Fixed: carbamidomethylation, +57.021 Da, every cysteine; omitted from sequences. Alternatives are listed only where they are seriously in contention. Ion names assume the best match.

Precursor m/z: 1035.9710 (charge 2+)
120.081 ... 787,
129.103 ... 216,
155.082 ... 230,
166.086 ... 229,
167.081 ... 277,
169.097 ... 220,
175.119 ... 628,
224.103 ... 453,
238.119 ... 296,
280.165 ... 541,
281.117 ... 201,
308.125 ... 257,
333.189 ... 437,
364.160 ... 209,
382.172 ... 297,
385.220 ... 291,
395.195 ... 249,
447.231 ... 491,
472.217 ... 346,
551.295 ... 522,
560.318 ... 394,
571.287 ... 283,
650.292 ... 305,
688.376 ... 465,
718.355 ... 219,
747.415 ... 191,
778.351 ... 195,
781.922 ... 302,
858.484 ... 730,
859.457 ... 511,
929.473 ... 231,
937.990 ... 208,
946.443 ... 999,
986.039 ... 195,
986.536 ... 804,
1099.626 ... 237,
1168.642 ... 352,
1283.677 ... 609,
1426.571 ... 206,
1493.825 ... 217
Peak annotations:
155.082  internal GP
175.119  y1
238.119  b3-H2O
333.189  y3
382.172  b5-H3PO4
447.231  y4
560.318  y5
688.376  y6
747.415  y14-H3PO4^2
858.484  y8
986.536  y9
1099.626  y10
1168.642  y11-H3PO4
1283.677  y12-H3PO4
1493.825  y14-H3PO4
Sequences that fit:
1) TGPGS(+79.97)PLDS(+79.97)IQGLQLNGTR 0.90
2) T(+79.97)GPGSPLDS(+79.97)IQGLQLNGTR 0.05
The doubt is over which residue is modified.
Precursor mass error: +4.4 ppm; Matched intensity: 43%; Backbone bonds with an ion: 8 of 18; Observed mass: 2069.927 Da

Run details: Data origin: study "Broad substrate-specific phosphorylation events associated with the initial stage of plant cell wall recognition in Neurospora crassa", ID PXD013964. Sampled organism(s): Neurospora crassa. Experimental condition: strain: FGSC 2489; genotype: wild type; medium: Vogel's salts, pre-grown on 2% sucrose; treatment: cellobiose; dose: 0.5%; time: 2 minute; extract: IMAC phosphopeptide enrichment. The digest was prepared with trypsin. These spectra were measured on Q Exactive.